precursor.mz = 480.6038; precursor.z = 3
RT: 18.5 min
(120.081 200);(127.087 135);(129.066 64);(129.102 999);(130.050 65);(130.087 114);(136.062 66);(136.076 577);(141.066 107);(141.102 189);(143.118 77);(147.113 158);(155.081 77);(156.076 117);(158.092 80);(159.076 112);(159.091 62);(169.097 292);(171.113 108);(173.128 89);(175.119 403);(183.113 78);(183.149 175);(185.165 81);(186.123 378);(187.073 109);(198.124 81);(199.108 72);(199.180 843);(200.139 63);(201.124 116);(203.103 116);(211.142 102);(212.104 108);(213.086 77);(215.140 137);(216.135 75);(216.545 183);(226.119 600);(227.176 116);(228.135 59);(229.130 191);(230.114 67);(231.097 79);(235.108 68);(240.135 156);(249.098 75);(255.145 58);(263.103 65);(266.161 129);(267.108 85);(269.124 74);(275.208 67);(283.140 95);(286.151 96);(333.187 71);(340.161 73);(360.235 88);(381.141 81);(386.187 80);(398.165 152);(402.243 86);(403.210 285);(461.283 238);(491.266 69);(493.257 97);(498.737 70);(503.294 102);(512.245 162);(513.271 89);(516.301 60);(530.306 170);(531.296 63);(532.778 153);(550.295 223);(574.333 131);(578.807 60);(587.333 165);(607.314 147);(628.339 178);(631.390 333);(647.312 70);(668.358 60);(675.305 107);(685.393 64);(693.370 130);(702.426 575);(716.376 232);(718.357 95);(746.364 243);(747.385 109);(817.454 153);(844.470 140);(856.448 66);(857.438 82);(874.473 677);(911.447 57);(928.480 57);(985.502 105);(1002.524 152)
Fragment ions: 129.102: y1-18; 199.180: a2; 874.473: y9; 702.426: y7; 631.390: y6; 461.283: y4; 550.295: y11^2+; 147.113: y1; 817.454: y8; 398.165: int(PQGD); 1002.524: y10; 607.314: y13^2+; 227.176: b2; 130.087: y1-17; 212.104: int(GGP); 985.502: y10-17; 493.257: y10-17^2+; 283.140: int(GPQ); 360.235: y3; 340.161: int(GGPQ); 685.393: y7-17; 578.807: y12^2+; 228.135: int(IGG)
Assignment: IIGGPQGDAGLTGRK
Reliability: 99%
Modifications: none | Formula: C61H106N20O20 | Monoisotopic mass: 1438.7892 Da | Precursor mass error: +0.2 ppm | Intensity explained: 36% | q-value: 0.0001 | Cleavage: one end was not made by the enzyme | Order not shown by the fragments: G10-L11, G13-R14

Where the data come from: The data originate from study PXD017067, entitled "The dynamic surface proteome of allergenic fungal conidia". Sample conditions: organism: Alternaria alternata; material: resting conidia. Enzyme used for proteolysis: trypsin. Spectrometer: Q Exactive.